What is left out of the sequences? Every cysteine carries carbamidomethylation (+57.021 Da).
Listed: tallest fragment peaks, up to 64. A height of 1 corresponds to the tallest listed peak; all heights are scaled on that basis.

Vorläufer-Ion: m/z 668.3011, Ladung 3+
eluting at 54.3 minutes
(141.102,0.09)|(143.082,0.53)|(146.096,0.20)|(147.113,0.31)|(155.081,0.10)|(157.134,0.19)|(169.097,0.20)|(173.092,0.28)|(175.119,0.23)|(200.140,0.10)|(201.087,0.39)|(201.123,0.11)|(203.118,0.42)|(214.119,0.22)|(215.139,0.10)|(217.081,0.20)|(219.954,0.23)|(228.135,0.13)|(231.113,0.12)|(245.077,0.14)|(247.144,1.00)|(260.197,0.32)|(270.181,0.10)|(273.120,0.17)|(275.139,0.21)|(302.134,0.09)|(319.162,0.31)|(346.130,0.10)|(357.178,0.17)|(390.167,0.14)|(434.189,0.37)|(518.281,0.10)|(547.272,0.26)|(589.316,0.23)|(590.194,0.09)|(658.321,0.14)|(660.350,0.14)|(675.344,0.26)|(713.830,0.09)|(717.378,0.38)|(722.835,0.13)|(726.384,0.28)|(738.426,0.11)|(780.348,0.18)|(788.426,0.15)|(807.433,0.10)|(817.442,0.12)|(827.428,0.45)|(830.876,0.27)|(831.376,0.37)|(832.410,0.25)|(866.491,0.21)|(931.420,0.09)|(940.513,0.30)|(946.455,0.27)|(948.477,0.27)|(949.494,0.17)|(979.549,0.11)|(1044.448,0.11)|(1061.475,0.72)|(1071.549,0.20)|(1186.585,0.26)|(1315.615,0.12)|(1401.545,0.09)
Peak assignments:
143.08	b2+
147.11	y1+
214.12	b3+
260.20	y2+
302.13	int(AET)
518.28	y4+
589.32	y5+
658.32	y11++
713.83	y12-H2O++
722.84	y12++
726.38	y6+
780.35	y13++
827.43	y7+
830.88	y14++
831.38	y14++ iso1
940.51	y8+
1071.55	y9+
1186.59	y10+
1315.62	y11+
Ranked matches:
1) AAAETDEEDMLTHAEELK | secure
Mods: none | Error: -1.1 ppm | Intensity explained: 32% | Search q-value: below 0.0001 | Protein match: Myomesin and myosin binding protein (MnM, Q9VZT8) | Position in protein: 1190-1207 | Organism: Drosophila melanogaster | Neutral mass: 2001.881 Da | Residues the ladder does not order: none

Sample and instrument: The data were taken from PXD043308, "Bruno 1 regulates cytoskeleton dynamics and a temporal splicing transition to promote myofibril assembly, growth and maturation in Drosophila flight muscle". The sample derives from Drosophila melanogaster. Sample details: material: flight muscle. Enzyme used for proteolysis: trypsin. Run on Q Exactive HF, fragmented with HCD.